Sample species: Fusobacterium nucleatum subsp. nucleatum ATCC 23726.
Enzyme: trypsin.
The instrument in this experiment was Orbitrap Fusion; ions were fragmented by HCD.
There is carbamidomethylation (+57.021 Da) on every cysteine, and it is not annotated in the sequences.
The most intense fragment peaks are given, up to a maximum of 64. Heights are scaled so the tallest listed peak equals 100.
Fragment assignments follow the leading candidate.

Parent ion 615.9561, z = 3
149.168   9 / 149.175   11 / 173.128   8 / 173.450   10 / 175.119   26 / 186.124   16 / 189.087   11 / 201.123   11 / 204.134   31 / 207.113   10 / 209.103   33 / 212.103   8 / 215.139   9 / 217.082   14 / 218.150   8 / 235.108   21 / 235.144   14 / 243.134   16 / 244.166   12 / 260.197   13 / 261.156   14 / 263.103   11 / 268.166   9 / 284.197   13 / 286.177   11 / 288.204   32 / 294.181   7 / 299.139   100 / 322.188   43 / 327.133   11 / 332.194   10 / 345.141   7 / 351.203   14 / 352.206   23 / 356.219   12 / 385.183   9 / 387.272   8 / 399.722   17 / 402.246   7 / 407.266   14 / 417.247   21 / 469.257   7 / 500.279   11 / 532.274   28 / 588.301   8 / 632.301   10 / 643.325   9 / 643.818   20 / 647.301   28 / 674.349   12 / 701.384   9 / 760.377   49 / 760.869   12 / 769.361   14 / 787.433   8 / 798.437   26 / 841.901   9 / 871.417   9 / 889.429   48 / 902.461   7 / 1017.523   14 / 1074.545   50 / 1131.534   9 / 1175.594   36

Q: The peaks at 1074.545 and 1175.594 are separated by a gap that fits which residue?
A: Observed difference: 101.049. Matching residue: threonine (T). Residue mass: 101.048.

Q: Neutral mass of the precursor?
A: With 1.00728 as the proton mass, (m/z − 1.00728) × 3 = 1844.846 Da.

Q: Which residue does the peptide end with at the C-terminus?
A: Residue: arginine (R).

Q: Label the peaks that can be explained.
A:
ion	m/z
y1	175.12
int. GK	186.12
int. SE-CO	189.09
int. EI-CO	215.14
int. SE	217.08
int. EI	243.13
y2	288.20
a2	299.14
b2	327.13
int. SEQ	345.14
y3	417.25
y4	532.27
y10(2+)	588.30
y11-H2O(2+)	643.33
y11-NH3(2+)	643.82
y5	647.30
y14(2+)	841.90
y7-H2O	871.42
y7	889.43
y8	1017.52
y9	1074.55
y10	1175.59

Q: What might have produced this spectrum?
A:
#1 YYSEQTGKEIDDEIR | 0.99